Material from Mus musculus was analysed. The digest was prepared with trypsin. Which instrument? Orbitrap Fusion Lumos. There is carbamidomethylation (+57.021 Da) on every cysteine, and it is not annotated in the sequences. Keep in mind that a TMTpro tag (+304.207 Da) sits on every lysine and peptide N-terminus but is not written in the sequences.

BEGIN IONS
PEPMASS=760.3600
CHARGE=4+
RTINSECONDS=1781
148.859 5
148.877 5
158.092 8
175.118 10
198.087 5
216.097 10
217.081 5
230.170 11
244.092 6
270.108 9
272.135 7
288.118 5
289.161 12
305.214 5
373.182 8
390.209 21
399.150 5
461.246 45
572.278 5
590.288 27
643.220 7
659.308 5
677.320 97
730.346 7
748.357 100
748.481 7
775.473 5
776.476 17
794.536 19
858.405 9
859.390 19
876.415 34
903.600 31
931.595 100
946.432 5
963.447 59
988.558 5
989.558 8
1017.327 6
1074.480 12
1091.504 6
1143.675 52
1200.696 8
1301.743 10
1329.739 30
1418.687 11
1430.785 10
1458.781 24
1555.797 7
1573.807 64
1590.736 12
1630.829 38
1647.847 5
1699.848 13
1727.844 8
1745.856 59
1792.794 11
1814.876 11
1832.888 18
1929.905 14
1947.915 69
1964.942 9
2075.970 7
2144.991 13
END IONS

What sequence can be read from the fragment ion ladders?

For the precursor at m/z 760.3600 in charge state 4+, the neutral mass is 3037.411 Da.

Here is the y series, read from the C-terminus and starting from water plus a proton (19.018):
y1 175.118: +156.100 = R
y? 289.161: +114.043 = a mass that would fit N, or G + G
y? 390.209: +101.048 = T
y? 461.246: +71.037 = A
y? 590.288: +129.042 = E
y? 677.320: +87.032 = S
y? 748.357: +71.037 = A
y? 876.415: +128.058 = Q
y? 963.447: +87.032 = S
y? 1091.504: +128.057 = Q
Delta mass, final y ion to intact peptide (MH+): 1946.91 = an open gap

Reading the b ions from the N-terminus, with a proton (1.007) as the start:
b2 794.536: +793.529 = a gap that fits G + K(+304.21), after taking off the terminal +304.21 (order open)
b3 931.595: +137.059 = H
b5 1143.675: +212.080 = a gap that fits D + P (order open)
b6 1200.696: +57.021 = G
b7 1329.739: +129.043 = E
b8 1458.781: +129.042 = E
b9 1573.807: +115.026 = D
b10 1630.829: +57.022 = G
b11 1745.856: +115.027 = a mass that would fit D
b12 1832.888: +87.032 = S
b13 1947.915: +115.027 = D
b14 2075.970: +128.055 = Q

These steps get as far as [793.529 Da]H[212.080 Da]GEEDG[115.027 Da]SDQSQASEAT[114.043 Da]R, leaving the gaps open.

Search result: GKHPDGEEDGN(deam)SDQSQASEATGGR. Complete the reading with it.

(tmtpro)-GK(tmtpro) accounts for the 793.529 gap (calc. 793.531).
PD accounts for the 212.080 gap (calc. 212.080).
N(deam) accounts for the 115.027 gap (calc. 115.027).
GG accounts for the 114.043 gap (calc. 114.043).
The whole peptide comes to 3037.411 Da, against 3037.411 measured.

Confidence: 0.95
Matched peaks:
- 158.092: y1-NH3
- 175.118: y1
- 198.087: QS-H2O internal
- 216.097: QS internal
- 217.081: SE internal
- 244.092: DQ internal
- 270.108: PDG internal
- 272.135: y3-NH3
- 288.118: ASE internal
- 289.161: y3
- 305.214: tag ion
- 373.182: y4-NH3
- 390.209: y4
- 399.150: PDGE internal
- 461.246: y5
- 572.278: y6-H2O
- 590.288: y6
- 643.220: PDGEED internal
- 659.308: y7-H2O
- 677.320: y7
- 730.346: y8-H2O
- 748.357: y8
- 794.536: b2
- 858.405: y9-H2O
- 859.390: y9-NH3
- 876.415: y9
- 903.600: a3
- 931.595: b3
- 963.447: y10
- 1074.480: y11-NH3
- 1091.504: y11
- 1143.675: b5
- 1200.696: b6
- 1301.743: a7
- 1329.739: b7
- 1430.785: a8
- 1458.781: b8
- 1555.797: b9-H2O
- 1573.807: b9
- 1630.829: b10
- 1727.844: b11-H2O
- 1745.856: b11
- 1814.876: b12-H2O
- 1832.888: b12
- 1929.905: b13-H2O
- 1947.915: b13
- 2075.970: b14
- 2144.991: b15-H2O